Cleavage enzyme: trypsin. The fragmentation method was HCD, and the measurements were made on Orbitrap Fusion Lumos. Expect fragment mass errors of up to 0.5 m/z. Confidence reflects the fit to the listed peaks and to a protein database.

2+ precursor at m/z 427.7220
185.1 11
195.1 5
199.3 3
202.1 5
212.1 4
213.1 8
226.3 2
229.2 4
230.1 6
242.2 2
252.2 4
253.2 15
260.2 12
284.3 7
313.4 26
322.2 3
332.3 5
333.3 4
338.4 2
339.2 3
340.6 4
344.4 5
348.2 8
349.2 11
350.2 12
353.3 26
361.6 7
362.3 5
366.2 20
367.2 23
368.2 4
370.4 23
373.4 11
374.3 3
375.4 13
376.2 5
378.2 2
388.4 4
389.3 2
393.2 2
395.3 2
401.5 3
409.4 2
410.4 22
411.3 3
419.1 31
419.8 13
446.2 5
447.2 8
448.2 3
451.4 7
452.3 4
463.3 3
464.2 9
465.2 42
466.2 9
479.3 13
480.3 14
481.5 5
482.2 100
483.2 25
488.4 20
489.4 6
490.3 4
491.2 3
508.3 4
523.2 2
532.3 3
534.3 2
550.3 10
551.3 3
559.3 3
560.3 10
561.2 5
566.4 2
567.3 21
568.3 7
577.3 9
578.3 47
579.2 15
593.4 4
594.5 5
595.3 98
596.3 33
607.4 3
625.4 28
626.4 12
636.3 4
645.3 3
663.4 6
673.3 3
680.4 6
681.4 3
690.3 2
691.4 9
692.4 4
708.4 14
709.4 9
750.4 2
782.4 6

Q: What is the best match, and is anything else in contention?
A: DNHDLIK
Probability: 99%

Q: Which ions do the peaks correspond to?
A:
482.2  b4
595.3  b5
578.3  b5-NH3
465.2  b4-NH3
596.3  b5 isotope
419.1  prec-H2O++
625.4  y5
313.4  y5++
483.2  b4 isotope
367.2  b3
370.4  y6++
567.3  a5
488.4  y4
579.2  b5-NH3 isotope
708.4  b6
260.2  y2
626.4  y5 isotope
350.2  b3-NH3
373.4  y3
349.2  b3-H2O
466.2  b4-NH3 isotope
691.4  b6-NH3
577.3  b5-H2O
464.2  b4-H2O
213.1  b2-NH3
489.4  y4 isotope
230.1  b2
692.4  b6-NH3 isotope
212.1  b2-H2O
368.2  b3 isotope
339.2  a3
374.3  y3 isotope
607.4  y5-H2O
690.3  b6-H2O

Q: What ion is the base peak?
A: You are looking at b4 at m/z 482.2, which corresponds to the first 4 residues (DNHD), charge 1+.

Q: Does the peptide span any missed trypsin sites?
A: No missed cleavages.

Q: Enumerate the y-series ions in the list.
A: y2, y3, y4, y5 and y6.

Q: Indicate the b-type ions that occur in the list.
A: b2, b3, b4, b5 and b6.